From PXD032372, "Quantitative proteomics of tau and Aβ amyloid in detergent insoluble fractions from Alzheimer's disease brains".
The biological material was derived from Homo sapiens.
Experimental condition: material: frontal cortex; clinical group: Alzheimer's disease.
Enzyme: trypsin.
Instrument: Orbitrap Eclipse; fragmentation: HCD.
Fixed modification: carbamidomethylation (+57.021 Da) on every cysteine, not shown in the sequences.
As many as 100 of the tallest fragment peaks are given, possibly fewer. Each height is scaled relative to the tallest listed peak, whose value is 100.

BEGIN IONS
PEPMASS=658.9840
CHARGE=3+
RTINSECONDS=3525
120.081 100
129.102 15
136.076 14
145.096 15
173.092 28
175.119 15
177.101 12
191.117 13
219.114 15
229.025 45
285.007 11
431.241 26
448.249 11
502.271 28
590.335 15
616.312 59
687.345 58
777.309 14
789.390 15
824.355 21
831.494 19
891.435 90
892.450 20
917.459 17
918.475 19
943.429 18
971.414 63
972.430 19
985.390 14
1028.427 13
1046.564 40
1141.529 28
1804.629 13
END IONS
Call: INTNHEDFIGFANAQQR 99%
Modified residues: none | Molecular formula: C85H127N27O28 | Mass error: -2.1 ppm | Explained intensity: 59% | Bond coverage: 9 of 16 | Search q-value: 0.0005 | Specificity: one end was not made by the enzyme | Residues the ladder does not order: I1-D7
Peak labels:
120.081: immonium F
175.119: y1
191.117: int(FA-28)
219.114: int(FA)
431.241: y3
502.271: y4
616.312: y5
687.345: y6
824.355: b7
891.435: y8
943.429: a8
971.414: b8
1141.529: b10